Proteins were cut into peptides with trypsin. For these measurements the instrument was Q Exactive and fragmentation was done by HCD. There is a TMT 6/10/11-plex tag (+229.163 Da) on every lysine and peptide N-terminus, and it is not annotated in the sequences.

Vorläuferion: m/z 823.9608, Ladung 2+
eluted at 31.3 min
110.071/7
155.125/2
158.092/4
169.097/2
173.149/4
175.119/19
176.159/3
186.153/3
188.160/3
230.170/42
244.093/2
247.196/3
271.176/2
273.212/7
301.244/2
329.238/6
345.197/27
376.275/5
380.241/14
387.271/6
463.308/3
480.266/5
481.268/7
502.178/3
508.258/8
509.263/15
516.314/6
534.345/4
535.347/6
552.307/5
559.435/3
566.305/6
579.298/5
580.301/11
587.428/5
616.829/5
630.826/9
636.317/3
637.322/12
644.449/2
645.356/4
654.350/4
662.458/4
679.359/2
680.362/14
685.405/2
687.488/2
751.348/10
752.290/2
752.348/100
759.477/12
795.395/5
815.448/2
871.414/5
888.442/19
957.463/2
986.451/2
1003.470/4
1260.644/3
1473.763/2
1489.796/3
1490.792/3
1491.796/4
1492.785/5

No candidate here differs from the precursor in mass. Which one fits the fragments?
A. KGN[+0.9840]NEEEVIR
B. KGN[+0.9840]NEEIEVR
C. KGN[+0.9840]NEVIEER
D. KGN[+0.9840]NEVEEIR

A
Counting the matched b and y ions gives 13 for A, 9 for B, 7 for C and 8 for D.

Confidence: 0.99
Fragment annotation:
- y1-NH3, 158.092
- y1, 175.119
- cleaved tag, 230.170
- y2-NH3, 271.176
- y3, 387.271
- int. NEEE, 502.178
- y4, 516.314
- a1, 559.435
- b6²⁺, 566.305
- b1, 587.428
- b7²⁺, 630.826
- b2, 644.449
- y5, 645.356
- b8²⁺, 680.362
- b3, 759.477
- precursor-NH3²⁺, 815.448
- y7-NH3, 871.414
- y7, 888.442
- y8-NH3, 986.451
- y8, 1003.470
- b7, 1260.644